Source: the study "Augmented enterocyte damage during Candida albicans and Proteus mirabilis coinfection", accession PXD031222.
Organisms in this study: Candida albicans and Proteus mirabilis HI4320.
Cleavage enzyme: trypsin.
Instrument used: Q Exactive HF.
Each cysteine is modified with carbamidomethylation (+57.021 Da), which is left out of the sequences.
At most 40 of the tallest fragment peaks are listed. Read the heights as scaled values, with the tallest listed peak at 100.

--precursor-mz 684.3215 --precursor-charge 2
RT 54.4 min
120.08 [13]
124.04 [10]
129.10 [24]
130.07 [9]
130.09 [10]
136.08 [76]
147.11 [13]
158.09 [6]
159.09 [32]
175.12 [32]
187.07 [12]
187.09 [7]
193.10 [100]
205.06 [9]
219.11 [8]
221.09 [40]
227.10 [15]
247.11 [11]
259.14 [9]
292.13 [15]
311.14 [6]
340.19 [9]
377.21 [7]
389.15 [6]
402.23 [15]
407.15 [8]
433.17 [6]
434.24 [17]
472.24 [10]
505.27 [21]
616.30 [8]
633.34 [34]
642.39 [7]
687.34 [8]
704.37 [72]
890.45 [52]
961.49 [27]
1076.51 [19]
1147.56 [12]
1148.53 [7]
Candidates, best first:
* GYADAWAQAGTTR (99%)
Modified residues: none
Formula: C59H86N18O20
Calculated monoisotopic mass: 1366.6266 Da
Intensity explained: 78%
Bond coverage: 10 of 12
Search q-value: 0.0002
Source protein: Large ribosomal subunit protein uL6 (rplF, B4F1J9)
Protein positions: 57-69
Neutral mass: 1366.628 Da
Peptide ends: one end was not made by the enzyme
Stretches of unproven order: G1-Y2
Peaks accounted for: {"y(1)": 175.12, "y(3)": 377.21, "y(4)": 434.24, "y(5)": 505.27, "y(6)": 633.34, "y(7)": 704.37, "y(8)": 890.45, "y(9)": 961.49, "y(10)": 1076.51, "y(11)": 1147.56, "b(2)": 221.09, "b(3)": 292.13, "b(4)": 407.15, "y(1)-NH3": 158.09, "y(2)-NH3": 259.14, "y(6)-NH3": 616.30, "y(7)-NH3": 687.34, "y(9)-H2O²⁺": 472.24, "b(4)-H2O": 389.15, "a(2)": 193.10, "int. AD": 187.07, "Y immonium": 136.08, "W immonium": 159.09}